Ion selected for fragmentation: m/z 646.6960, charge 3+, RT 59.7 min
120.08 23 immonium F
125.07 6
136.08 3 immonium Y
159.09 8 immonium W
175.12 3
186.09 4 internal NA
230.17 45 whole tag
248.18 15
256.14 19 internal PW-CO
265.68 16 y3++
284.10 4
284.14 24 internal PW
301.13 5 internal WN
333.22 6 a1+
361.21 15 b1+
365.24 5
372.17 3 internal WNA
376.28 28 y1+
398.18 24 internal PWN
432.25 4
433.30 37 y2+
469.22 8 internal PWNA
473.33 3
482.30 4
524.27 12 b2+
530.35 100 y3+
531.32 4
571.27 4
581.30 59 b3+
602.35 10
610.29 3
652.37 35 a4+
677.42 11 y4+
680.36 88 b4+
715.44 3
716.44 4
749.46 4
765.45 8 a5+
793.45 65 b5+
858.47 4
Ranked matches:
#1 (tmt)-MYGVLPWNAFPGK(tmt) (almost certain)
Mods: a TMT 6/10/11-plex tag on the N-terminus and a TMT 6/10/11-plex tag on K13
Molecular formula: C88[13C]8H142N18[15N]2O20S
Matched intensity: 89%
Observed mass: 1937.066 Da
Order not fixed by the main ion series: P6-A9
Likely co-fragmented peptide: (tmt)-AMVALIDVFHQYSGR (3+), giving y1+ at 175.12 | b2+ at 432.25 | b3+ at 531.32 | b4+ at 602.35 | y5+ at 610.29 | b5+ at 715.44

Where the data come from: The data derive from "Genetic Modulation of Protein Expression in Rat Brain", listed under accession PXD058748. The sample is from Rattus norvegicus. Sample conditions: material: whole brain. Digestion protease: trypsin. Instrument used: Orbitrap Fusion. Fragmentation used: HCD.